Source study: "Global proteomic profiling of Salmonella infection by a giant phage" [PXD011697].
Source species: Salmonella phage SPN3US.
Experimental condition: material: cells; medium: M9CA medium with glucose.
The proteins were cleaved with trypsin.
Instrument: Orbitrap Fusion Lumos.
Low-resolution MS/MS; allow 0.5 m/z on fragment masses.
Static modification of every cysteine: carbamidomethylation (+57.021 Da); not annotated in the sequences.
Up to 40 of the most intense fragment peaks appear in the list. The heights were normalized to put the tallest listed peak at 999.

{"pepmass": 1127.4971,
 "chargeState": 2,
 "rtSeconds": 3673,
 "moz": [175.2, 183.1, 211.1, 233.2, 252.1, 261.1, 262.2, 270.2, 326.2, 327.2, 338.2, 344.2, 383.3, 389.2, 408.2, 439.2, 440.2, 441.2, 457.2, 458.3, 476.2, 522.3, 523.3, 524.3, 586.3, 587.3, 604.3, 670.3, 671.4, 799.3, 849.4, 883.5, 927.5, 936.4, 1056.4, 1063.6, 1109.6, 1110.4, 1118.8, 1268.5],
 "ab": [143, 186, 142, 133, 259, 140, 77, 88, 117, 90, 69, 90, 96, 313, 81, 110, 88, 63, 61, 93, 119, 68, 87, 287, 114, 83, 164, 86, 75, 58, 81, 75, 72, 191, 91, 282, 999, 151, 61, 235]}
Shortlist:
1. ATPLPYQSQPDEQCDWYR, 0.99
Mods: only the fixed ones
Theoretical neutral mass: 2252.9797 Da
Precursor error: -0.0 ppm
Cleavages seen: 8 of 17
Stretches of unproven order: A1-P3, P5-Q9, P10-D11, E12-Q13, C14-D15
Ions assigned: y1 175.2, b3-H2O 252.1, b3 270.2, y2 338.2, b4 383.3, y3 524.3, y5 799.3, y14++ 936.4, y7 1056.4, prec-H2O++ 1118.8, y9 1268.5